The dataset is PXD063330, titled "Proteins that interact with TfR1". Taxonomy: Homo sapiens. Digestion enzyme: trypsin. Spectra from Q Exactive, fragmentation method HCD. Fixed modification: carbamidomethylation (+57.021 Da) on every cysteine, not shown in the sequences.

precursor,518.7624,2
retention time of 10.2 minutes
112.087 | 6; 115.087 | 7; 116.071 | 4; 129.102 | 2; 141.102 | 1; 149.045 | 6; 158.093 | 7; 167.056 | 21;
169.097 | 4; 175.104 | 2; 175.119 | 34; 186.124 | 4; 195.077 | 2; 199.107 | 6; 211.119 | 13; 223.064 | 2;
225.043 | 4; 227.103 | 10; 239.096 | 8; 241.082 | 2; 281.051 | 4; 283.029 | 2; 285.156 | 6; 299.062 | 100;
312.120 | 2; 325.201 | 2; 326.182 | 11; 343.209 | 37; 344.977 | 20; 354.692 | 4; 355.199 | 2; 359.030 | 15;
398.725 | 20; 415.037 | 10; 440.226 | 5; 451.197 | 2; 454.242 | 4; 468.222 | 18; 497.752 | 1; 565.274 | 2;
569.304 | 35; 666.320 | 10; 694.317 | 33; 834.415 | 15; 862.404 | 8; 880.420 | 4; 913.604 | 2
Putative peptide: [Gln->pyro-Glu]-QEARPEPAR
Certainty: high
Next best: none
PTMs: cyclisation to pyroglutamate on the N-terminus
Elemental formula: C43H69N15O15
Theoretical neutral mass: 1035.5098 Da
Precursor error: +0.5 ppm
Cleavages seen: 6 of 8
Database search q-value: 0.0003
Source protein: Double-stranded RNA-specific adenosine deaminase (ADAR, P55265)
Order not shown by the fragments: Q1-E2, P7-A8
Peak assignments:
- y3, 343.209
- y5, 569.304
- y1, 175.119
- b6, 694.317
- y7^2, 398.725
- b4, 468.222
- a8, 834.415
- y3-17, 326.182
- a6, 666.320
- internal PE, 227.103
- b8, 862.404
- y1-17, 158.093
- immonium R-17, 112.087
- internal PE-28, 199.107
- y5^2, 285.156
- a4, 440.226
- y4-18, 454.242
- internal PA, 169.097
- y6-17^2, 354.692
- b3, 312.120
- b2, 241.082
- b4-17, 451.197
- b5, 565.274
- y3-18, 325.201
- internal PA-28, 141.102